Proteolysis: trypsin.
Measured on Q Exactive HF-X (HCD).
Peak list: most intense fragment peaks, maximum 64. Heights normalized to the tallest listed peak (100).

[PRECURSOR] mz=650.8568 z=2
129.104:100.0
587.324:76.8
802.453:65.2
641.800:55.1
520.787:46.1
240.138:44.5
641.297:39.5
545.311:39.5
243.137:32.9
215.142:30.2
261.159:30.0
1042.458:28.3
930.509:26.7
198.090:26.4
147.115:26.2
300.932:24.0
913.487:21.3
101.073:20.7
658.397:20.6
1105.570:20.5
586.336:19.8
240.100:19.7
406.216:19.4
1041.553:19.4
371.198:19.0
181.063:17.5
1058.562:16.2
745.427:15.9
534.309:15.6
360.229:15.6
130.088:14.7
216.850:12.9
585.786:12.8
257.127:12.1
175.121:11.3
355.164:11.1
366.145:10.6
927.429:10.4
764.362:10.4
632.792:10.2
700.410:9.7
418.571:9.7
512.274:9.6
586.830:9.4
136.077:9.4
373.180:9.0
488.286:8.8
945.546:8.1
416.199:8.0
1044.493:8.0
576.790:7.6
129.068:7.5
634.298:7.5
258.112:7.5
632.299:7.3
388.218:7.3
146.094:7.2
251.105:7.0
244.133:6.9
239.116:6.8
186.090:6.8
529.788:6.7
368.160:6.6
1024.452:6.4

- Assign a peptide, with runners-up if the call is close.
  IEQQGSLGQVNK [secure]

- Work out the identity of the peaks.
  y1 = 147.12; y2 = 261.16; y3 = 360.23; y4 = 488.29; y5 = 545.31; y6 = 658.40; y7 = 745.43; y8 = 802.45; y9 = 930.51; y10 = 1058.56; y10++ = 529.79; b2 = 243.14; b3 = 371.20; y1-H2O = 129.10; y1-NH3 = 130.09; y2-NH3 = 244.13; y9-NH3 = 913.49; y10-NH3 = 1041.55; y10-H2O++ = 520.79; a2 = 215.14; immonium Q = 101.07

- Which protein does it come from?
  PTS fructose transporter subunit IIB (RAK27_10705, A0AAW9JU79, Carnobacterium maltaromaticum), residues 36 to 47.

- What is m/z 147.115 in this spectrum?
  The ion y1 accounts for m/z 147.115: the last residue (K), charge 1+.

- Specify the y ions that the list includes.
  y1, y2, y3, y4, y5, y6, y7, y8, y9 and y10.